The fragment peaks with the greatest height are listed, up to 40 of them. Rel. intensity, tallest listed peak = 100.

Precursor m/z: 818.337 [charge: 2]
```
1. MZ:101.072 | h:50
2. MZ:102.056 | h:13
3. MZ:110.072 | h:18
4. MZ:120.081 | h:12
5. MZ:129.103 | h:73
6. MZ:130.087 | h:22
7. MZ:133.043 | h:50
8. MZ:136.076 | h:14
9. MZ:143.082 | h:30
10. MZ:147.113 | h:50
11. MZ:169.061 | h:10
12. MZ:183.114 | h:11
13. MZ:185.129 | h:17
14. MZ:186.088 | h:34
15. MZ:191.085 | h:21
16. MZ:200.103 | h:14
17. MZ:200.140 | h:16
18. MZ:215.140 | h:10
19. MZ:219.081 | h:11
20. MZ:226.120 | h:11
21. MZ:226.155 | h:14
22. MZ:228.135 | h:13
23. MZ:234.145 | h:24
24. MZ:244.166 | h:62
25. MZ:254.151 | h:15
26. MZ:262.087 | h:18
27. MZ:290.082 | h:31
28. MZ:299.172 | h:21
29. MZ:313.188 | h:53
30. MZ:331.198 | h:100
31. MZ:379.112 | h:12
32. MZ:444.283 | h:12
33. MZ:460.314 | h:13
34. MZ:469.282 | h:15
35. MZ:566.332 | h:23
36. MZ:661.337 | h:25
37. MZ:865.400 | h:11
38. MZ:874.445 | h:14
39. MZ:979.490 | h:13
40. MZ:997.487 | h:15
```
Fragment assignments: y1 +K (147.11), y4 +TLV (460.31), y9 (997.49), b2 +SM (219.08), b3 +C(+57.02) (379.11), y1-H2O (129.10), y1-NH3 (130.09), a2 (191.09), Imm-E (102.06), Imm-C(cam) (133.04), Imm-Y (136.08)
Proposed sequence: SMC(+57.02)EMSGDYDTLVK (prob. 0.90)
Modifications: carbamidomethylation on C3; Calculated monoisotopic mass: 1634.6626 Da; Explained intensity: 30%; Bond coverage: 5 of 13; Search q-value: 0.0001; Protein: ATP-dependent bile acid permease (NCU03591, Q7S770); Taxon: Neurospora crassa; Order not fixed by the main ion series: S1-M2, E4-M5, S6-D10, T11-V13

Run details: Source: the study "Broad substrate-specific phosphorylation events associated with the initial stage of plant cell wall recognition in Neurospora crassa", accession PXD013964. Organism of origin: Neurospora crassa. Conditions of this sample: strain: FGSC 2489; genotype: wild type; medium: Vogel's salts, pre-grown on 2% sucrose; treatment: D-xylose; dose: 2 mM; time: 2 minute. Proteolytic enzyme: trypsin. What were the spectra measured on? Q Exactive.